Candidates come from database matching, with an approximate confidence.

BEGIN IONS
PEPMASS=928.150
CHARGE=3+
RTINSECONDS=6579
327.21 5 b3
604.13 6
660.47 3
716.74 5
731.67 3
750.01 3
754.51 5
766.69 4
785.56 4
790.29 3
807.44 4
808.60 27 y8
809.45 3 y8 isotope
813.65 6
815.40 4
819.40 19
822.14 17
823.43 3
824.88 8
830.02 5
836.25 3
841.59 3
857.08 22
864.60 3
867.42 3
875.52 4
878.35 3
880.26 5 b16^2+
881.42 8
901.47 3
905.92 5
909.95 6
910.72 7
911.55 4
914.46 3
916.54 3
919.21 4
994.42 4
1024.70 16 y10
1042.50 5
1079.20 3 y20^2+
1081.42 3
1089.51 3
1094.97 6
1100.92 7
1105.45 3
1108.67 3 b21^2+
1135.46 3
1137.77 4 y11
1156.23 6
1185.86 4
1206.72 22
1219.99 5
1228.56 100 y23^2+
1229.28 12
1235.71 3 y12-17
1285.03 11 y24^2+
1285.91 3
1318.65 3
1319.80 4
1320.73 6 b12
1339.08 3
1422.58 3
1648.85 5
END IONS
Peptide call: NVIPSDLTDK[Label:13C(6)15N(2)]NDPIDITDPSGEVIAK[Label:13C(6)15N(2)] (highly likely, 90%)
Modifications: a heavy SILAC label on K10 and a heavy SILAC label on K26
Calculated mass: 2781.4255 Da
Cleavages seen: 8 of 25
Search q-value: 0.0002
Taxon: Staphylococcus aureus
Neutral mass: 2781.428 Da
Residues whose order the peaks leave open: N1-V2, P4-D6, L7-D12, P13-D15, T17-D18, P19-G21, E22-K26

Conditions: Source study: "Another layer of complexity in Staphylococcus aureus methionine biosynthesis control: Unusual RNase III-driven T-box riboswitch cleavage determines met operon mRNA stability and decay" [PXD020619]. Derived from Staphylococcus aureus subsp. aureus str. Newman. The proteins were cleaved with trypsin. Fragmentation = CID. Fragments were measured at unit resolution, so match them within 0.5 m/z.